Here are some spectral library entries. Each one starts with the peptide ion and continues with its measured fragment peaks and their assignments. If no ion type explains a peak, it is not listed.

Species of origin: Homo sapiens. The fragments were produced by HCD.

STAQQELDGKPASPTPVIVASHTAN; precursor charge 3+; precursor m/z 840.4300
101.072 (15)(immonium Q) 110.072 (26)(immonium H) 133.061 (25)(y1) 161.093 (24)(a2) 169.134 (40)(int PV-CO) 171.077 (39)(b2-H2O) 171.113 (19)(int VA) 186.124 (31)(int GK)
189.088 (44)(b2) 197.129 (54)(int PV) 199.108 (19)(int PT) 200.104 (38)(int AQ) 242.114 (55)(b3-H2O) 256.130 (21)(int PAS) 257.125 (14)(int QQ) 260.125 (13)(b3)
283.141 (16)(int TAQ-H2O) 301.152 (20)(int TAQ) 310.213 (21)(int PVI) 328.164 (14)(int AQQ) 370.174 (13)(b4-H2O) 388.184 (42)(b4) 442.206 (27)(y4) 504.778 (60)(y10²⁺)
516.244 (22)(b5) 529.238 (29)(y5) 600.275 (59)(y6) 645.285 (28)(b6) 699.344 (66)(y7) 731.389 (16)(y15²⁺) 758.365 (17)(b7) 812.429 (70)(y8)
823.946 (20)(y17²⁺) 881.464 (19)(y18²⁺) 911.497 (19)(y9) 938.004 (30)(y19²⁺) 991.532 (14)(y10-NH3) 1002.524 (17)(y20²⁺) 1008.550 (100)(y10) 1058.046 (22)(y21-NH3²⁺)
1066.558 (15)(y21²⁺) 1206.651 (35)(y12) 1313.635 (15)(b13) 1461.773 (38)(y15) 1511.741 (19)(b15)
Probability: 0.99

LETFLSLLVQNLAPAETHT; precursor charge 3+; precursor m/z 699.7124
101.072 (7)(immonium Q) 110.072 (8)(immonium H) 120.081 (17)(immonium F) 200.140 (9)(int VQ-CO) 201.124 (8)(int LS) 215.139 (26)(a2) 221.129 (8)(int TF-CO) 227.176 (6)(int LL)
228.134 (18)(int VQ) 239.114 (14)(y2-H2O) 243.109 (13)(int QN) 243.134 (33)(b2) 249.124 (8)(int TF) 257.125 (23)(y2) 314.208 (7)(int LSL) 326.172 (8)(b3-H2O)
328.156 (26)(y6²⁺) 342.178 (7)(int VQN) 344.180 (10)(b3) 358.172 (14)(y3) 399.189 (7)(int PAET) 473.240 (8)(b4-H2O) 487.216 (9)(y4) 558.254 (8)(y5)
655.303 (100)(y6) 673.356 (10)(b6-H2O) 708.330 (10)(y7-H2O) 726.342 (48)(y7) 786.440 (14)(b7-H2O) 804.452 (11)(b7) 839.424 (12)(y8) 899.521 (12)(b8-H2O)
953.470 (16)(y9) 1016.595 (6)(b9) 1064.504 (10)(y10-NH3)
Probability: 0.99